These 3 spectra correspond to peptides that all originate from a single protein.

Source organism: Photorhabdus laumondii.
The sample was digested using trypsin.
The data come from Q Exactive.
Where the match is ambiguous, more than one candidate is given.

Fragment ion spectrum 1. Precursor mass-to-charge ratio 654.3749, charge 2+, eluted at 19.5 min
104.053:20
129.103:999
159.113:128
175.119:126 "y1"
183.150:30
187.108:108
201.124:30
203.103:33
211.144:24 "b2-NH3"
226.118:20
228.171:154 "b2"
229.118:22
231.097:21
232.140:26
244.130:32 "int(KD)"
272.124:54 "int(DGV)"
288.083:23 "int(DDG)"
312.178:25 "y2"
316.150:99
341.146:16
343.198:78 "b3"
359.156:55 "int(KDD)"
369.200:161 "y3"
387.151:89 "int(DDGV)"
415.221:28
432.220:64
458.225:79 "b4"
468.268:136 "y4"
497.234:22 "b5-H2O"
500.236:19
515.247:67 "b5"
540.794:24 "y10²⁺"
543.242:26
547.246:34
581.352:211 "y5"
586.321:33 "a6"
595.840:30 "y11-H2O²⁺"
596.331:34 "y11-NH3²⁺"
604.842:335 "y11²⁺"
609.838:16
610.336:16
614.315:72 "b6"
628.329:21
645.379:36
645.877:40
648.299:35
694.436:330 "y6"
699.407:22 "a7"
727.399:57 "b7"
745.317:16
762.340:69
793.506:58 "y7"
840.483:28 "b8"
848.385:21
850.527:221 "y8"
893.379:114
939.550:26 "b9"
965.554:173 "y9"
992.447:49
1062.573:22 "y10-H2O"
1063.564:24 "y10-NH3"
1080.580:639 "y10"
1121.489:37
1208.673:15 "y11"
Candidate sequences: {"VKDDGVIIVGHR": 0.99}
Likely also present: SVEVMNTDAEGR (2+), giving b2 187.108, y2 232.140, b3 316.150, b4 415.221, y4 432.220, y5 547.246, y6 648.299, y7 762.340, y8 893.379, y9 992.447, y10 1121.489

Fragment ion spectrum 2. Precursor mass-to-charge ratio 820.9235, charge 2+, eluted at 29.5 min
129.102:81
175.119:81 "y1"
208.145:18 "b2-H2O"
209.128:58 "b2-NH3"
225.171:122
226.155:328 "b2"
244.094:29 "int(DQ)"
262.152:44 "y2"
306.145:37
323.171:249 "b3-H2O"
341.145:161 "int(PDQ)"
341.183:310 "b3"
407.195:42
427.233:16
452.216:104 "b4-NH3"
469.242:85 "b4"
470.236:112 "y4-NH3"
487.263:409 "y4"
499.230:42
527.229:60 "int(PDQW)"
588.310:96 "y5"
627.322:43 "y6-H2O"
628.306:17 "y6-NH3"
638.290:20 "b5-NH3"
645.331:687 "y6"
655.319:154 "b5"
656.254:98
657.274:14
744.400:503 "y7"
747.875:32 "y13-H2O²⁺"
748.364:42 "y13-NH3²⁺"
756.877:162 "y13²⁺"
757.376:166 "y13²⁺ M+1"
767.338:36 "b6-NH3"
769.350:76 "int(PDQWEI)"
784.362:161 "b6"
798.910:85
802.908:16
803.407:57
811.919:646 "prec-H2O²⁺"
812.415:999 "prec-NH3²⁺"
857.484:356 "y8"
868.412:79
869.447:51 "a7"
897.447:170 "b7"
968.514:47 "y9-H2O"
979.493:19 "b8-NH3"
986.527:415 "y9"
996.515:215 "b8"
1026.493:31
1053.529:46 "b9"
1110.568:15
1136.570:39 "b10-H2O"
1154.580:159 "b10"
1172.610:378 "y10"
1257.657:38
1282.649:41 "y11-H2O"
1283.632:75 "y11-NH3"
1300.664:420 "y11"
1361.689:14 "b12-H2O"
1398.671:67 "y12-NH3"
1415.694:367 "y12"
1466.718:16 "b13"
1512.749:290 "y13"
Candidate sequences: {"KPDQWEIVGTPQSR": 0.99}

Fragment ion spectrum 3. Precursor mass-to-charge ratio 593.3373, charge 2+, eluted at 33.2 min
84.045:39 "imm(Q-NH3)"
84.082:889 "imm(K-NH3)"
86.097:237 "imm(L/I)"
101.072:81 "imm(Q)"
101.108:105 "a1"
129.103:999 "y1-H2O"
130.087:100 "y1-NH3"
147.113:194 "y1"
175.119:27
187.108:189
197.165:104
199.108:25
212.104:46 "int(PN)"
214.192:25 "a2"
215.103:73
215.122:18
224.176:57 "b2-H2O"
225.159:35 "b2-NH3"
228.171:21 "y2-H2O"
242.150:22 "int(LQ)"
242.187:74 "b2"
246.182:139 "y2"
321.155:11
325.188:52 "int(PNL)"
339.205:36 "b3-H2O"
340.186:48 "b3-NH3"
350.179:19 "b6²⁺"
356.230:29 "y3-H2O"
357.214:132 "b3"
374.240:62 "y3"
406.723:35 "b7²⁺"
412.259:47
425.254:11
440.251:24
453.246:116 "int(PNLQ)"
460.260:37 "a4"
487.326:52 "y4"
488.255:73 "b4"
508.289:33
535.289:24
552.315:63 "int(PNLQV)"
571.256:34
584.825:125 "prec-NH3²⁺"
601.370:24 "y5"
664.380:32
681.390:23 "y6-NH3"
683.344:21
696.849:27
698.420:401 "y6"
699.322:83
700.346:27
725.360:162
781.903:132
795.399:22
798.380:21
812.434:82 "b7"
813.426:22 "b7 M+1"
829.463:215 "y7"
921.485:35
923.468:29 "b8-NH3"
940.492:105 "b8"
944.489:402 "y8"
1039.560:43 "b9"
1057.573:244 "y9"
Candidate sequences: {"KLDMPNLQVK": 0.99}

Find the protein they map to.
Glutamate/aspartate ABC transporter substrate-binding protein (GPY51_11870, A0A6L9JJC4).

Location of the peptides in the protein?
VKDDGVIIVGHR (31-42), KLDMPNLQVK (75-84), KPDQWEIVGTPQSR (213-226).

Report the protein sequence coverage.
Of the 297 residues in the protein, the peptides cover 36, or 12%.